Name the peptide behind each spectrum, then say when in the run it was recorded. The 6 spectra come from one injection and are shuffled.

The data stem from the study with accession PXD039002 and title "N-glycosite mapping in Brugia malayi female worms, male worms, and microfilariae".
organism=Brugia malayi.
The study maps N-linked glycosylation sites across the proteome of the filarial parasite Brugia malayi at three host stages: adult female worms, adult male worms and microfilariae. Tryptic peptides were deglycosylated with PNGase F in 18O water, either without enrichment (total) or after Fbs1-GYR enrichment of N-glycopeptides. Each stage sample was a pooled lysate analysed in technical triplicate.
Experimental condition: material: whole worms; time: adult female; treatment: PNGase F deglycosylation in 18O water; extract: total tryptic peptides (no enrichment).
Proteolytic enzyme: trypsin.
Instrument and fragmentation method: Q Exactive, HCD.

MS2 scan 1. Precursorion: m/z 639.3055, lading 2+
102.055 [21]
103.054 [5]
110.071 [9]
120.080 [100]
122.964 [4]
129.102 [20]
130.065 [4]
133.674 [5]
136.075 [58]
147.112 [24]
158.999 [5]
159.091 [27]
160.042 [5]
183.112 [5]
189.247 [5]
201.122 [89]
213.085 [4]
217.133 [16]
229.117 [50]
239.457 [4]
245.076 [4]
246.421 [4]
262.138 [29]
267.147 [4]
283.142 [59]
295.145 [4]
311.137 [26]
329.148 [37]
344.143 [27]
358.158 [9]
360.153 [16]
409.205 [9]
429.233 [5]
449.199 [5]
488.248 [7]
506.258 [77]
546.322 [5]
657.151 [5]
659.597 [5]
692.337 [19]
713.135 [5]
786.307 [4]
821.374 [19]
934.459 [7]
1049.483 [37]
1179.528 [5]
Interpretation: VEDIEWPFDK, probability 99%
Annotation: 102.055: E immonium | 120.080: F immonium | 129.102: y1-H2O | 147.112: y1 | 159.091: W immonium | 201.122: a2 | 229.117: b2 | 245.076: internal ED | 262.138: y2 | 344.143: b3 | 358.158: internal EDI | 360.153: internal PFD | 409.205: y3 | 488.248: y4-H2O | 506.258: y4 | 692.337: y5 | 821.374: y6 | 934.459: y7 | 1049.483: y8
Retention time: 87.6 min

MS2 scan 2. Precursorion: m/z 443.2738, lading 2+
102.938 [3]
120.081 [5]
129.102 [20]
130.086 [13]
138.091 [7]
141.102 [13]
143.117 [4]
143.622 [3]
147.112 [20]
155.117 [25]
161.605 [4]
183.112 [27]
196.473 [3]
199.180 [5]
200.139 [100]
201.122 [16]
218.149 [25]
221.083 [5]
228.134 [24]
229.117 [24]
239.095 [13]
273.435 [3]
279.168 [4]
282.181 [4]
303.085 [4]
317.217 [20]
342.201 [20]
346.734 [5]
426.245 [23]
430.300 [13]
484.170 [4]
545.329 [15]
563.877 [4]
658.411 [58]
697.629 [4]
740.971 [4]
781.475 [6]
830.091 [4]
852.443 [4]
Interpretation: NLLDIVAK, probability 99%
Annotation: 129.102: y1-H2O | 130.086: y1-NH3 | 147.112: y1 | 200.139: a2 | 201.122: y2-NH3 | 218.149: y2 | 228.134: b2 | 229.117: internal LD | 317.217: y3 | 342.201: internal LLD | 430.300: y4 | 545.329: y5 | 658.411: y6
Retention time: 76.2 min

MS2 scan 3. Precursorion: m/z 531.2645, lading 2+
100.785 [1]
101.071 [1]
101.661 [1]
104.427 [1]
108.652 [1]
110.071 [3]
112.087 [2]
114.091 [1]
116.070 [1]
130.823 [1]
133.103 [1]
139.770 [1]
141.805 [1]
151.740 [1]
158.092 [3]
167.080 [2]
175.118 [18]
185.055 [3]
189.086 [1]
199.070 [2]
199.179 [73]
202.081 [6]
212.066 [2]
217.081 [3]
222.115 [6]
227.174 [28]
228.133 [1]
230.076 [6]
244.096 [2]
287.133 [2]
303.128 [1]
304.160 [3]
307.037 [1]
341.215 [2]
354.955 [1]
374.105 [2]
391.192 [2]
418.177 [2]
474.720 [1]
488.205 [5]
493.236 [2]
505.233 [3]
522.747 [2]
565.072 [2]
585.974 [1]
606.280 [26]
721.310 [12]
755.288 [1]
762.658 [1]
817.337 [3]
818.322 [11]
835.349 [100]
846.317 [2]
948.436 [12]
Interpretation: IINDTNSER, probability 99%
Annotation: 112.087: R-NH3 immonium | 158.092: y1-NH3 | 175.118: y1 | 189.086: internal DT-CO | 199.070: internal DT-H2O | 199.179: a2 | 202.081: internal NS | 217.081: internal DT | 227.174: b2 | 228.133: internal IN | 230.076: internal ND | 287.133: y2-NH3 | 303.128: internal TNS | 304.160: y2 | 341.215: b3 | 391.192: y3 | 418.177: y7++ | 474.720: y8++ | 488.205: y4-NH3 | 505.233: y4 | 522.747: prec-NH3++ | 606.280: y5 | 721.310: y6 | 817.337: y7-H2O | 818.322: y7-NH3 | 835.349: y7 | 948.436: y8
Retention time: 20.1 min

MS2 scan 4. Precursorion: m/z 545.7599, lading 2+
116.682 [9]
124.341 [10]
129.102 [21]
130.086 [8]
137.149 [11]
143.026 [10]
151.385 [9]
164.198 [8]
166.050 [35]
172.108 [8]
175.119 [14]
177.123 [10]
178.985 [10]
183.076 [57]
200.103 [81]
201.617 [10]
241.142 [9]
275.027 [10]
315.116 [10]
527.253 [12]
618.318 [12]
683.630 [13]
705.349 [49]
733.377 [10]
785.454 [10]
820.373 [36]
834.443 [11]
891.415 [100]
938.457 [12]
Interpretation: AQADSTEVNR, probability 99%
Annotation: 172.108: a2 | 175.119: y1 | 183.076: b2-NH3 | 200.103: b2 | 618.318: y5 | 705.349: y6 | 820.373: y7 | 891.415: y8
Retention time: 16.7 min

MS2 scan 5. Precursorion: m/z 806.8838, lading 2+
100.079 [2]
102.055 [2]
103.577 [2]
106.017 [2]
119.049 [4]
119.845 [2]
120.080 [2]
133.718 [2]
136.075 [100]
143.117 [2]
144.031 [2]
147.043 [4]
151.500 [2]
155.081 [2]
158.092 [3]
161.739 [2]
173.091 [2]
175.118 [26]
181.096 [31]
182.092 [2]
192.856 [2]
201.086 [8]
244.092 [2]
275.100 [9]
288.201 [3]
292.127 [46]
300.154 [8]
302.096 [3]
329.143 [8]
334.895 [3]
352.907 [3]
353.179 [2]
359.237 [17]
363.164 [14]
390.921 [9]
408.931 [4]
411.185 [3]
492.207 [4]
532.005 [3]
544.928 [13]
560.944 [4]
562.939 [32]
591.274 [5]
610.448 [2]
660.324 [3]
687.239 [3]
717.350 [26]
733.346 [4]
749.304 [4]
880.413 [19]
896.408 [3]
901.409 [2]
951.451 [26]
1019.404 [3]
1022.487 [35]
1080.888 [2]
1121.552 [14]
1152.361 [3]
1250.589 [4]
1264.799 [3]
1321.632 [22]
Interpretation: YQAEVAAYGGEDALR, probability 99%
Annotation: 102.055: E immonium | 136.075: Y immonium | 158.092: y1-NH3 | 173.091: internal AE-CO | 175.118: y1 | 201.086: internal AE | 244.092: internal GGE | 275.100: b2-NH3 | 288.201: y2 | 292.127: b2 | 300.154: internal AEV | 302.096: internal GED | 329.143: internal QAE | 359.237: y3 | 363.164: b3 | 492.207: b4 | 591.274: b5 | 660.324: y6 | 717.350: y7 | 733.346: b7 | 880.413: y8 | 896.408: b8 | 951.451: y9 | 1022.487: y10 | 1121.552: y11 | 1250.589: y12 | 1321.632: y13
Retention time: 58.8 min

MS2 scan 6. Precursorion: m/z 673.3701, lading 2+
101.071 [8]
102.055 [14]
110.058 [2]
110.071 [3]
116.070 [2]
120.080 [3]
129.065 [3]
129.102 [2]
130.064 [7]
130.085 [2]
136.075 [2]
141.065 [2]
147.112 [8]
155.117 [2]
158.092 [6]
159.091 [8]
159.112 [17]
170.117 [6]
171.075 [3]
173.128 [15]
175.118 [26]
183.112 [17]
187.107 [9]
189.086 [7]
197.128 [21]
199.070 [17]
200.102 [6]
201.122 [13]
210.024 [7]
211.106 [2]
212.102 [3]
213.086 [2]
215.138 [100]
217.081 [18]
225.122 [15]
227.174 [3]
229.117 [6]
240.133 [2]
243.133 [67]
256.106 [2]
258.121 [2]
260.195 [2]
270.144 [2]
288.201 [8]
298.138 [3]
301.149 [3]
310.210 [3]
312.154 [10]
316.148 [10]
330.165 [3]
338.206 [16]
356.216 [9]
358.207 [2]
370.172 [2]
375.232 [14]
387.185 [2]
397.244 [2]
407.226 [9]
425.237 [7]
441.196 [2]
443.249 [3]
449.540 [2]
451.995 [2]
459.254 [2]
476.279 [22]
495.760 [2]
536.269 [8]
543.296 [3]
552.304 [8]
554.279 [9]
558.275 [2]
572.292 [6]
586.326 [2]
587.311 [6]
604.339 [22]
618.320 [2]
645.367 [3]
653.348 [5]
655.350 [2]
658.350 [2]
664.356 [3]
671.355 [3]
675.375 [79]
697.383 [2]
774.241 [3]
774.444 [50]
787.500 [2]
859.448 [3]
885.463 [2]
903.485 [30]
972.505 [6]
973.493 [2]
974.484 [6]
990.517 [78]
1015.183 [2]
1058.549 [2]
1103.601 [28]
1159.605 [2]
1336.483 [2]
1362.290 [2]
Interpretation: ELLSEVAQTSLR, probability 99%
Annotation: 101.071: Q immonium | 102.055: a1 | 158.092: y1-NH3 | 171.075: internal TS-H2O | 173.128: internal LS-CO | 175.118: y1 | 183.112: internal LS-H2O | 189.086: internal TS | 199.070: internal SE-H2O | 200.102: internal AQ | 201.122: internal LS | 211.106: internal EV-H2O | 215.138: a2 | 217.081: internal SE | 225.122: b2-H2O | 227.174: internal LL | 229.117: internal EV | 243.133: b2 | 288.201: y2 | 298.138: internal SEV-H2O | 301.149: internal AQT | 312.154: internal LSE-H2O | 316.148: internal SEV | 330.165: internal LSE | 338.206: b3-H2O | 356.216: b3 | 358.207: y3-NH3 | 375.232: y3 | 387.185: internal SEVA | 425.237: b4-H2O | 443.249: b4 | 459.254: y4-NH3 | 476.279: y4 | 495.760: y9++ | 543.296: y10-H2O++ | 552.304: y10++ | 554.279: b5-H2O | 572.292: b5 | 586.326: y5-H2O | 587.311: y5-NH3 | 604.339: y5 | 653.348: b6-H2O | 658.350: y6-NH3 | 664.356: prec-H2O++ | 671.355: b6 | 675.375: y6 | 774.444: y7 | 903.485: y8 | 972.505: y9-H2O | 973.493: y9-NH3 | 990.517: y9 | 1103.601: y10
Retention time: 73.4 min